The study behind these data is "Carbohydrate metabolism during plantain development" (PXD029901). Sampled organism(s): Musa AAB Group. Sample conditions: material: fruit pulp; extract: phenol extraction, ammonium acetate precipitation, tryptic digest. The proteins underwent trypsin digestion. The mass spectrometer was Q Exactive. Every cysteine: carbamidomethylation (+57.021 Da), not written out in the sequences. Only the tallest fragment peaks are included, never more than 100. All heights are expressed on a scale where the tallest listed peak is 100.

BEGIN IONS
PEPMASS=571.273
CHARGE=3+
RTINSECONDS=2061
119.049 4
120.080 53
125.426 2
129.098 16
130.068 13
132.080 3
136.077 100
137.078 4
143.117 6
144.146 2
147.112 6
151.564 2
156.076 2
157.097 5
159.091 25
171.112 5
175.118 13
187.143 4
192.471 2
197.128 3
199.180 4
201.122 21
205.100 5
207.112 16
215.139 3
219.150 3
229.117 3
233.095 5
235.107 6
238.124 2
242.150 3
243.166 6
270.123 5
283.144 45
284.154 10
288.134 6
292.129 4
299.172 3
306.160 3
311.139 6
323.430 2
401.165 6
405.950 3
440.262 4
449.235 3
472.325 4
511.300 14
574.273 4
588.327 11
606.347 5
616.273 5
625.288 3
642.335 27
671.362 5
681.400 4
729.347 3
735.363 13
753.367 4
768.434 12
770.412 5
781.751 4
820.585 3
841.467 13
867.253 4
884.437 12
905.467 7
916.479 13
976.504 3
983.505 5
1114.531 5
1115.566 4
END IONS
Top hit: YFWTMVNQPNFHK
Confidence in the match: very strong, 99%
Other contenders: -
Formula: C82H110N20O19S | Calculated monoisotopic mass: 1710.7977 Da | Matched intensity: 48% | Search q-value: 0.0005 | Precursor neutral mass: 1710.797 Da
Ions assigned: 147.112 is y1, 642.335 is y5, 884.437 is y7, 983.505 is y8, 311.139 is b2, 753.367 is y6-NH3, 283.144 is a2, 205.100 is internal TM-CO, 233.095 is internal TM, 270.123 is internal WT-H2O, 288.134 is internal WT, 120.080 is Imm-F, 136.077 is Imm-Y, 159.091 is Imm-W, 137.078 is Imm-Y 13C
Probably mixed in: YAGIM(+15.99)LWNR, 2+, precursor 570.29. Ions: 175.118 is y1, 235.107 is b2, 292.129 is b3, 588.327 is y4, 735.363 is y5, 905.467 is y7, 976.504 is y8